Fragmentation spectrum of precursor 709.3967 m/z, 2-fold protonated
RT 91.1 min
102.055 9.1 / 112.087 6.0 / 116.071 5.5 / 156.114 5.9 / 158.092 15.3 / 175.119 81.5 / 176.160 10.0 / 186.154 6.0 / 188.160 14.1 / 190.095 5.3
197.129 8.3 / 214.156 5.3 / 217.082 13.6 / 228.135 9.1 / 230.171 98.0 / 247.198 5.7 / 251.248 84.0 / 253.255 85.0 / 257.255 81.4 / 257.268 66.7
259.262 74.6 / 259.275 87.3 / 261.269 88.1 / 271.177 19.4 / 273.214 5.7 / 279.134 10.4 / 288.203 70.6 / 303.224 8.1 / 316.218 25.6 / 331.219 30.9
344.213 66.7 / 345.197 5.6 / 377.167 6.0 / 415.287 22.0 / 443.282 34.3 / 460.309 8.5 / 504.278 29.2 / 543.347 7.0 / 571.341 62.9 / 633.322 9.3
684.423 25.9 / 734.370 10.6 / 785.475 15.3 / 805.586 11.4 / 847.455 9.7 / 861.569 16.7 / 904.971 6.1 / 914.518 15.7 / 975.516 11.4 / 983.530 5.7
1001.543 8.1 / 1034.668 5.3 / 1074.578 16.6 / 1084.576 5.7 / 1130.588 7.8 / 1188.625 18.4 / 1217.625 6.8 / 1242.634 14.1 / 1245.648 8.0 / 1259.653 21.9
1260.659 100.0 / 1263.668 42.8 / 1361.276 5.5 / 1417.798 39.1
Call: [TMT6plex]-NVQLTESEIR
How sure: confident
Other contenders: none
Monoisotopic mass: 1416.7775 Da
Precursor mass error: +0.9 ppm
Share of listed intensity explained: 40%
Backbone bonds with an ion: 9 of 9
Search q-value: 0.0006
Organism: Mytilus galloprovincialis
Measured neutral mass: 1416.779 Da
Identified fragments:
102.055 9.1 immonium E / 112.087 6.0 immonium R-NH3 / 116.071 5.5 unknown / 156.114 5.9 unknown / 158.092 15.3 y1-NH3 / 175.119 81.5 y1 / 176.160 10.0 unknown / 186.154 6.0 unknown / 188.160 14.1 unknown / 190.095 5.3 unknown
197.129 8.3 unknown / 214.156 5.3 unknown / 217.082 13.6 unknown / 228.135 9.1 unknown / 230.171 98.0 cleaved tag / 247.198 5.7 unknown / 251.248 84.0 unknown / 253.255 85.0 unknown / 257.255 81.4 unknown / 257.268 66.7 unknown
259.262 74.6 unknown / 259.275 87.3 unknown / 261.269 88.1 unknown / 271.177 19.4 y2-NH3 / 273.214 5.7 unknown / 279.134 10.4 unknown / 288.203 70.6 y2 / 303.224 8.1 unknown / 316.218 25.6 a1 / 331.219 30.9 unknown
344.213 66.7 b1 / 345.197 5.6 unknown / 377.167 6.0 unknown / 415.287 22.0 a2 / 443.282 34.3 b2 / 460.309 8.5 unknown / 504.278 29.2 y4 / 543.347 7.0 a3 / 571.341 62.9 b3 / 633.322 9.3 y5
684.423 25.9 b4 / 734.370 10.6 y6 / 785.475 15.3 b5 / 805.586 11.4 unknown / 847.455 9.7 y7 / 861.569 16.7 unknown / 904.971 6.1 unknown / 914.518 15.7 b6 / 975.516 11.4 y8 / 983.530 5.7 b7-H2O
1001.543 8.1 b7 / 1034.668 5.3 unknown / 1074.578 16.6 y9 / 1084.576 5.7 unknown / 1130.588 7.8 b8 / 1188.625 18.4 unknown / 1217.625 6.8 unknown / 1242.634 14.1 unknown / 1245.648 8.0 unknown / 1259.653 21.9 unknown
1260.659 100.0 unknown / 1263.668 42.8 unknown / 1361.276 5.5 unknown / 1417.798 39.1 unknown

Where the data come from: In terms of species, the sample is from Mytilus galloprovincialis. The sample: material: oocytes; multiplexed conditions: seawater control, DMSO 1.5 M, ethylene glycol 1.5 M, each cryoprotectant with flash freezing or monitored slow freezing; fraction: 2. Proteolysis: trypsin. The data come from LTQ Orbitrap Elite.